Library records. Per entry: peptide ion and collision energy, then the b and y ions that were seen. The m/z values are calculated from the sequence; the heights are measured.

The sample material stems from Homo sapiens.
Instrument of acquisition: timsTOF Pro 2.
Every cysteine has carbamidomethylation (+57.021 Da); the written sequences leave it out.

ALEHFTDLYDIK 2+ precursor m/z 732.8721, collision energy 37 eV
260.197	91	y2
375.224	20	y3
451.230	81	b4
538.287	16	y4
598.298	16	b5
651.371	19	y5
699.346	44	b6
766.398	17	y6
814.373	97	b7
867.446	89	y7
927.457	44	b8
1014.514	66	y8
1090.520	36	b9
1151.573	41	y9
1205.547	100	b10
1280.616	20	y10
1318.631	47	b11

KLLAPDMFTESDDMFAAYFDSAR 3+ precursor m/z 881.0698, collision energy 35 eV
333.188	64	y3
355.270	27	b3
415.196	35	y7++
448.215	53	y4
595.283	47	y5
758.347	100	y6
769.428	12	b7
829.384	24	y7
871.394	49	b15++
900.421	58	y8
1047.489	12	y9
1178.530	46	y10
1293.557	16	y11
1594.713	27	b14

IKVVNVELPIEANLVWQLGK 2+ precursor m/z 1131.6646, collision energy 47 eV
554.366	44	b5
782.477	50	b7
895.561	79	b8
1105.698	100	b10
1480.852	92	y13

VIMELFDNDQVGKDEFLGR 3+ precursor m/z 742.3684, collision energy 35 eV
344.200	18	b3
345.224	5	y3
432.732	32	y7++
461.243	22	y8++
473.243	7	b4
492.293	7	y4
510.777	20	y9++
574.807	7	y10++
586.327	23	b5
621.336	25	y5
632.320	30	y11++
689.341	25	y12++
736.362	13	y6
746.855	16	y13++
820.389	32	y14++
876.931	24	y15++
921.479	30	y8
940.940	16	b16++
941.453	10	y16++
1006.973	100	y17++
1020.547	6	y9
1063.515	12	y18++
1077.492	12	b9
1148.606	5	y10
1492.703	13	y13

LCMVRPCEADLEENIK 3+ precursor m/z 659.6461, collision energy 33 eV
260.197	52	y2
274.122	68	b2
374.240	30	y3
405.162	49	b3
503.282	31	y4
616.765	48	b10++
632.325	25	y5
660.332	29	b5
737.354	12	y12++
745.409	22	y6
786.888	100	y13++
852.408	37	y14++
860.436	13	y7
932.424	49	y15++
1060.516	11	y9
1117.495	23	b9
1232.522	57	b10
1317.599	59	y11